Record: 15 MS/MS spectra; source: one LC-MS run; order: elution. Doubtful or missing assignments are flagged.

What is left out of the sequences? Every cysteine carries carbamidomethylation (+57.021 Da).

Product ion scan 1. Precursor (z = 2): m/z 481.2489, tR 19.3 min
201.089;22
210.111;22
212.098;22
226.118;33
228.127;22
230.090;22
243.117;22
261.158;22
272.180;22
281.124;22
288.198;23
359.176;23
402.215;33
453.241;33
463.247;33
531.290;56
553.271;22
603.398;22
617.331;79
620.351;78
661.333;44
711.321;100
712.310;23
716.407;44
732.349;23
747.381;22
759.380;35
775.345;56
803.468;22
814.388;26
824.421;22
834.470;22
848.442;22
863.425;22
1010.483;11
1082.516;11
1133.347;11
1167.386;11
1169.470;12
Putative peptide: unknown
Measured neutral mass: 960.483 Da

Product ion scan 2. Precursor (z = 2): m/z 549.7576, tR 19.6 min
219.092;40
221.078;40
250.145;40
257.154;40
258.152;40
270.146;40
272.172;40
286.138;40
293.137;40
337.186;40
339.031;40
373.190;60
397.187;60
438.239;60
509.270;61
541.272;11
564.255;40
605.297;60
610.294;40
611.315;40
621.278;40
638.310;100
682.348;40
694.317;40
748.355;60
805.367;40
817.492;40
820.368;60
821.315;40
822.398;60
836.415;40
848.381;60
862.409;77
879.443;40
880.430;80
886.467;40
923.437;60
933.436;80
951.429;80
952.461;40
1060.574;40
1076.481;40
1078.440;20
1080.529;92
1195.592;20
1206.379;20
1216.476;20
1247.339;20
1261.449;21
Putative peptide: TPAPAAEQGGAE
How sure: weak, 60%
Measured neutral mass: 1097.501 Da
Labelled peaks:
270.146,b3
337.186,internal-PAPA
438.239,b5
509.270,b6
638.310,b7
748.355,b8-H2O
862.409,b10-H2O
880.430,b10
933.436,b11-H2O

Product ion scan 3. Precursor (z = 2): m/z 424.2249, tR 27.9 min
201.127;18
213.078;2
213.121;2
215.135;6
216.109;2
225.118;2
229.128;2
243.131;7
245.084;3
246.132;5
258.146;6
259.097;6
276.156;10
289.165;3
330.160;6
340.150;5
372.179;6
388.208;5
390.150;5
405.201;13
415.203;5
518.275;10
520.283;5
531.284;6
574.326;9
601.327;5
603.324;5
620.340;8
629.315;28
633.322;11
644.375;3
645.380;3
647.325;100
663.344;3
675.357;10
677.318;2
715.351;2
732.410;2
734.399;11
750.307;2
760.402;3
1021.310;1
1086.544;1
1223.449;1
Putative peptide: SLEIEEK
How sure: strong, 85%
Modified residues: none; Calculated mass: 846.4335 Da; Precursor mass error: +2.1 ppm; Matched intensity: 57%; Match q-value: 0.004; Measured neutral mass: 846.435 Da; Order not fixed by the main ion series: E6-K7
Labelled peaks:
201.127,b2
258.146,y2-H2O
276.156,y2
330.160,b3
372.179,internal-EIE
405.201,y3
518.275,y4
629.315,y5-H2O
647.325,y5
760.402,y6

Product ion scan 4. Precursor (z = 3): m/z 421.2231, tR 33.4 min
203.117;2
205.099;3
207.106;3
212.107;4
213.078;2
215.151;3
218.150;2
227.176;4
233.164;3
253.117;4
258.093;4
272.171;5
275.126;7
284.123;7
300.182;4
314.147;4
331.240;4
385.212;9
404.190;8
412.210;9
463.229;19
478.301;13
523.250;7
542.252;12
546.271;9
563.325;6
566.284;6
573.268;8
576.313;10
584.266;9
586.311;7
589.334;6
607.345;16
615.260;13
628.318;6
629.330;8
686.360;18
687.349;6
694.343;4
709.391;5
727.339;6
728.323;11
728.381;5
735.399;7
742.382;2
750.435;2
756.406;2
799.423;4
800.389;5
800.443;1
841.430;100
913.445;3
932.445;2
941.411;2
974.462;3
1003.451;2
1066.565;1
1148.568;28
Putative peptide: LSREEALNMAK
How sure: very weak, 30%
Measured neutral mass: 1260.647 Da
Labelled peaks:
218.150,y2
463.229,y4
566.284,y10-NH3++
576.313,y5
686.360,b6
799.423,b7
1148.568,y10

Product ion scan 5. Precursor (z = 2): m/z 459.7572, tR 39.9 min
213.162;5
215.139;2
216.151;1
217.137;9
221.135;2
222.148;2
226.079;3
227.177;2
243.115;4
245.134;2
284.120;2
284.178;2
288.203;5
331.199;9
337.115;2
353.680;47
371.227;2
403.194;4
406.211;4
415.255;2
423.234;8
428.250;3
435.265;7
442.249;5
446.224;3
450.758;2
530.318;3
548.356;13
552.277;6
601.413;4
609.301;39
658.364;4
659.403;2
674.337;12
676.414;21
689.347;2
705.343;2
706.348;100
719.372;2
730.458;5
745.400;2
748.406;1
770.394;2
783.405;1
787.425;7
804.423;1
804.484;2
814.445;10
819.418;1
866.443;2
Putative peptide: VLPGEFTR
How sure: moderate, 70%
Measured neutral mass: 917.500 Da
Labelled peaks:
213.162,b2
353.680,y6++
406.211,y3-NH3
423.234,y3
450.758,precursor-H2O++
552.277,y4
609.301,y5
706.348,y6
Likely also present: MLDIDPSK [z=2] - b2 245.134, y3 331.199, y4 446.224, y6 674.337, y7 787.425

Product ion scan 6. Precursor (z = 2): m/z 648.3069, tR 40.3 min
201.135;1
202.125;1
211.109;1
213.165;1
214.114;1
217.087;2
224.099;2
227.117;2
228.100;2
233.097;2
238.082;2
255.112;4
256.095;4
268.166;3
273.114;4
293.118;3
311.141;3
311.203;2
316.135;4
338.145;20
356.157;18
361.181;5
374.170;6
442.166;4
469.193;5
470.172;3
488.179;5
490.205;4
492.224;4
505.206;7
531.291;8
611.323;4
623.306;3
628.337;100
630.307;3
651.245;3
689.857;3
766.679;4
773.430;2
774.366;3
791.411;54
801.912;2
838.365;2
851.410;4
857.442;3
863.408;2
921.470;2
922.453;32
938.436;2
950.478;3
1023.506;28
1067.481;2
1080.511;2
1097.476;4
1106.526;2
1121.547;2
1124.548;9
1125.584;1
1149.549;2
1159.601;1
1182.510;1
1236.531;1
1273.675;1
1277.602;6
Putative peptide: IDEM[Oxidation]HSTYRK
How sure: weak, 55%
Measured neutral mass: 1294.599 Da
Labelled peaks:
211.109,b2-H2O
791.411,y6
938.436,y7
1067.481,y8
1182.510,y9

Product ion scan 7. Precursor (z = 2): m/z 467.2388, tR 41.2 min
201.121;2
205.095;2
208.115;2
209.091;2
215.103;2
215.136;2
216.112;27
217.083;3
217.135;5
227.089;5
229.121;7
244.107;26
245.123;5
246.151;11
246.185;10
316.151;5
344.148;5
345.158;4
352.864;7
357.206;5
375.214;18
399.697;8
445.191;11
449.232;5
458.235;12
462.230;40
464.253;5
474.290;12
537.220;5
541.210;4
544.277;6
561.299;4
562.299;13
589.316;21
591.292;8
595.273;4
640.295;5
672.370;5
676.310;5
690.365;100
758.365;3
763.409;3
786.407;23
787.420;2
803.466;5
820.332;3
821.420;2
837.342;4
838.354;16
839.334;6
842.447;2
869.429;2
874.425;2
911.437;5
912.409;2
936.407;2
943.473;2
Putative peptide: GWTDVEVK
How sure: weak, 50%
Measured neutral mass: 932.463 Da
Labelled peaks:
215.103,internal-DV
216.112,a2
217.083,internal-TD
244.107,b2
246.185,y2
316.151,internal-TDV
345.158,b3
357.206,y3-H2O
445.191,internal-TDVE
458.235,precursor-H2O++
474.290,y4
589.316,y5
690.365,y6

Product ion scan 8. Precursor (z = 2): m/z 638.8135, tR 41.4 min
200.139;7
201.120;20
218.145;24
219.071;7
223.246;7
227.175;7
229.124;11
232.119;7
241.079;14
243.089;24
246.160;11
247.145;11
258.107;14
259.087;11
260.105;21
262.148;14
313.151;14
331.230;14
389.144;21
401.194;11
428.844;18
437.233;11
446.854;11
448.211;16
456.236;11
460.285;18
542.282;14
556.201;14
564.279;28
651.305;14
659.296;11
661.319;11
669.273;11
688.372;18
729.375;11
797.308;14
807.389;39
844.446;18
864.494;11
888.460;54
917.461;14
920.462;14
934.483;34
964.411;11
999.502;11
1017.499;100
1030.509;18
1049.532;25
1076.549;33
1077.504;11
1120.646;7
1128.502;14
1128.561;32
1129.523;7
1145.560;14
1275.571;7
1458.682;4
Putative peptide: MQEEADLELAK
How sure: moderate, 80%
Measured neutral mass: 1275.612 Da
Labelled peaks:
200.139,y2-H2O
201.120,y2-NH3
218.145,y2
260.105,b2
331.230,y3
389.144,b3
564.279,y10-H2O++
688.372,y6
888.460,y8
999.502,y9-H2O
1017.499,y9
1145.560,y10

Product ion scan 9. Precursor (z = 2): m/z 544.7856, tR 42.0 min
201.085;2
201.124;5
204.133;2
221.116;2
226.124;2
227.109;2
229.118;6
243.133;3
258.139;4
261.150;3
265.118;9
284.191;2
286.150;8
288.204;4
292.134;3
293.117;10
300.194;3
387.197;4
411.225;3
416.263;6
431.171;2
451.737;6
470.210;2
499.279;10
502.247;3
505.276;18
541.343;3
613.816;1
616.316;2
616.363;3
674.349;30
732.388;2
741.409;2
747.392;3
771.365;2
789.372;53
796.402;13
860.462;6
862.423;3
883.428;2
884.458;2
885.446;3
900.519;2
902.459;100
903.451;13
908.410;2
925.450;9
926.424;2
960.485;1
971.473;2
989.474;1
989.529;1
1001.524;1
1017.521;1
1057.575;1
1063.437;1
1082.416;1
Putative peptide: SVLDEELQR
How sure: strong, 85%
Modified residues: none; Calculated mass: 1087.5510 Da; Precursor mass error: +5.2 ppm; Matched intensity: 58%; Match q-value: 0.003; Measured neutral mass: 1087.557 Da; Order not fixed by the main ion series: L7-R9
Labelled peaks:
201.124,internal-LD-CO
229.118,internal-LD
243.133,internal-EL
286.150,y2-NH3
300.194,b3
416.263,y3
451.737,y7++
674.349,y5
771.365,y6-H2O
789.372,y6
884.458,y7-H2O
885.446,y7-NH3
902.459,y7
1001.524,y8

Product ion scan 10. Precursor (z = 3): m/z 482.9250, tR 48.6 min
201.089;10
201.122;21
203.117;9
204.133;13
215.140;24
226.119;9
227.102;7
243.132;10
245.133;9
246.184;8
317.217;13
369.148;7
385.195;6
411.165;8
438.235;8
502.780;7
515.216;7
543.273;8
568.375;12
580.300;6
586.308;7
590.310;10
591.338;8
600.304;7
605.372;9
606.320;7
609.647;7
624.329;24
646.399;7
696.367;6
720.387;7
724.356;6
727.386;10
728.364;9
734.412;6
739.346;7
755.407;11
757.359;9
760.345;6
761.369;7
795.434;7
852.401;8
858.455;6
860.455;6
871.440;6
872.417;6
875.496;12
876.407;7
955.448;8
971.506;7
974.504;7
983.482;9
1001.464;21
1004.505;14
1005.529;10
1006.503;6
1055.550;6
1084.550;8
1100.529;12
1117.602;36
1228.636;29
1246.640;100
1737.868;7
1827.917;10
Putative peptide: SLELENDRLMVK
How sure: strong, 85%
Modified residues: none; Calculated mass: 1445.7548 Da; Precursor mass error: -1.1 ppm; Matched intensity: 33%; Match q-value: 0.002; From protein: Lamin B2 (lmnb2, A0A8C7PJQ5); Measured neutral mass: 1445.753 Da; Order not fixed by the main ion series: S1-L2, N6-D7, R8-M10, V11-K12
Labelled peaks:
201.122,b2
246.184,y2
438.235,y7++
515.216,internal-ENDR
646.399,y5
858.455,y7-NH3
1004.505,y8
1117.602,y9
1228.636,y10-H2O
1246.640,y10

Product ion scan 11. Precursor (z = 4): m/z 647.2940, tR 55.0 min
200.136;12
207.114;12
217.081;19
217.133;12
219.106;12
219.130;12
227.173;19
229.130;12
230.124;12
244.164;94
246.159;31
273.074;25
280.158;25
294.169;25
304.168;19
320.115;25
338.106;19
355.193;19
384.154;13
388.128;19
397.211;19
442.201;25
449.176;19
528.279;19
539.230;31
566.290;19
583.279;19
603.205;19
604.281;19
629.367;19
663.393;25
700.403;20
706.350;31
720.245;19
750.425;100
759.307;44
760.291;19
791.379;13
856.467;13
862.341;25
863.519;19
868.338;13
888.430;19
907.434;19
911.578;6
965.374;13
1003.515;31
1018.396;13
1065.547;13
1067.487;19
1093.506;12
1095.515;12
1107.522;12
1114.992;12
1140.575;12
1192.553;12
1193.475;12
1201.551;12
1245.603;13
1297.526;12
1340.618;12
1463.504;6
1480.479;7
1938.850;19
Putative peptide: no confident match
Measured neutral mass: 2585.147 Da

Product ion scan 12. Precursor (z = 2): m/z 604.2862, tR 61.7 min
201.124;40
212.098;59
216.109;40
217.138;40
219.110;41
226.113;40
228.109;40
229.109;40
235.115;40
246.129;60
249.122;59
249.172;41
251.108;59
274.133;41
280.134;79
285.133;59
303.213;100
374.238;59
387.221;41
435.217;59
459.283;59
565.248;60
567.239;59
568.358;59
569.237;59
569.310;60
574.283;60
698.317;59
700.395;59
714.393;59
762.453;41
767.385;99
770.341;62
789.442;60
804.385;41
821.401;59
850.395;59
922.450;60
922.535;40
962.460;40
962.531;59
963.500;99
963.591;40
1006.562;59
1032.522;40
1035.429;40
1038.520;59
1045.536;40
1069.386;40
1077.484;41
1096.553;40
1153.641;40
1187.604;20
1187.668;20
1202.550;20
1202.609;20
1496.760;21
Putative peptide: no confident match
Measured neutral mass: 1206.558 Da

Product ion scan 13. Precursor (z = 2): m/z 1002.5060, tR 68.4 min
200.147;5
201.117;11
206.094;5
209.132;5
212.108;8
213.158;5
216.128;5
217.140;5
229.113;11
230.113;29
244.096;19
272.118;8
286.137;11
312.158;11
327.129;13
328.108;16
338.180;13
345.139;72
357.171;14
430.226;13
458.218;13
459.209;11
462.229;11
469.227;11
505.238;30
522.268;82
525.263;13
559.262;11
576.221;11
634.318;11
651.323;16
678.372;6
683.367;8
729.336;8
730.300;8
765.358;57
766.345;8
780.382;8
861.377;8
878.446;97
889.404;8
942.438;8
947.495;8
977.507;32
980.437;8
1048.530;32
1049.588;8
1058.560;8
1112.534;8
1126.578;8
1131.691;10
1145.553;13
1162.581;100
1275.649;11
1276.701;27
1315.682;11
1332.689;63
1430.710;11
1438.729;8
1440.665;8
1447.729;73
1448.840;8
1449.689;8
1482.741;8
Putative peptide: TQDLVDGLNAVINEPSYR
How sure: very strong, 99%
Modified residues: none; Calculated mass: 2002.9960 Da; Precursor mass error: +0.7 ppm; Matched intensity: 69%; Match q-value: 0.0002; Measured neutral mass: 2002.997 Da; Order not fixed by the main ion series: T1-Q2, N13-E14, P15-S16, Y17-R18
Labelled peaks:
213.158,internal-LV
230.113,b2
286.137,internal-DGL
327.129,b3-H2O
328.108,b3-NH3
338.180,y2
345.139,b3
430.226,a4
458.218,b4
505.238,y4-NH3
522.268,y4
729.336,b7
765.358,y6
878.446,y7
977.507,y8
1048.530,y9
1126.578,b11
1145.553,y10-NH3
1162.581,y10
1275.649,y11
1315.682,y12-NH3
1332.689,y12
1430.710,y13-NH3
1447.729,y13
1482.741,b14

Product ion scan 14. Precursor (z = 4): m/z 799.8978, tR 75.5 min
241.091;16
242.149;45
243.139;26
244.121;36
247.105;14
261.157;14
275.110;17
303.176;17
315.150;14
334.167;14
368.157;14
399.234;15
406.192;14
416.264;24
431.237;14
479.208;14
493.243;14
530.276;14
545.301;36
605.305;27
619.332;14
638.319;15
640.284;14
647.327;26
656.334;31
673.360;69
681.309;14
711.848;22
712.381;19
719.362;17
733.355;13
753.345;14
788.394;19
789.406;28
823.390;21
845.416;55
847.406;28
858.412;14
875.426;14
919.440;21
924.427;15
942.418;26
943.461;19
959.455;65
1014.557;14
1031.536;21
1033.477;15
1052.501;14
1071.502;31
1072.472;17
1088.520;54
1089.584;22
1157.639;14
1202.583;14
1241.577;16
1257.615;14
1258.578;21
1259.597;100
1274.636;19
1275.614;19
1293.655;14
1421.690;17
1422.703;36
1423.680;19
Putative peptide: LQNPGHALEAGWFLLQYGLENGDQELQR
How sure: strong, 90%
Modified residues: none; Calculated mass: 3195.5738 Da; Precursor mass error: -3.6 ppm; Matched intensity: 47%; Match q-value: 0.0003; Measured neutral mass: 3195.562 Da; Order not fixed by the main ion series: L1-Q2, N3-H6, A7-A10, G11-W12, L14-Y17, G18-E20, Q27-R28
Labelled peaks:
242.149,b2
261.157,internal-FL
303.176,y2
399.234,y3-NH3
416.264,y3
493.243,b5-NH3
545.301,y4
605.305,internal-PGHALE
619.332,a6
647.327,b6
656.334,y5-NH3
673.360,y5
788.394,y6
823.390,y14-NH3++
845.416,y7
942.418,y8-NH3
943.461,b9-NH3
959.455,y8
1031.536,b10
1071.502,b11-NH3
1241.577,y11-NH3
1257.615,b12-NH3
1258.578,y11
1274.636,b12
1275.614,y22++
1421.690,b13

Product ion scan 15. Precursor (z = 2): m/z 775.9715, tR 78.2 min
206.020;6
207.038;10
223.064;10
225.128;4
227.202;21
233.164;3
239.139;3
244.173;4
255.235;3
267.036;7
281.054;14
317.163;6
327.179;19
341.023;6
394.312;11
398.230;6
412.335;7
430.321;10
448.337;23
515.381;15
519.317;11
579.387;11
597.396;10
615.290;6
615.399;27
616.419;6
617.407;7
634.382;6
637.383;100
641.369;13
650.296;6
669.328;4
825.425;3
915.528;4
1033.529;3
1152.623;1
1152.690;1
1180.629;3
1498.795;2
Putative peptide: none found
Measured neutral mass: 1549.928 Da

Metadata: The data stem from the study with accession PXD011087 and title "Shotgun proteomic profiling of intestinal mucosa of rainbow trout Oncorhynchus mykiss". The sample was prepared from Oncorhynchus mykiss. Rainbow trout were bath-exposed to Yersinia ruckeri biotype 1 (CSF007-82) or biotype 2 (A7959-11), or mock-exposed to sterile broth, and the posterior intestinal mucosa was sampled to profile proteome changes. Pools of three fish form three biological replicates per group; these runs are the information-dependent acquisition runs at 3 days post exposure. Conditions of this sample: material: posterior intestinal mucosa; treatment: Yersinia ruckeri biotype 2 (A7959-11) bath exposure; time: 3 days post exposure; extract: FASP tryptic digest. The digesting enzyme was trypsin. The mass spectrometer used for acquisition was TripleTOF 5600.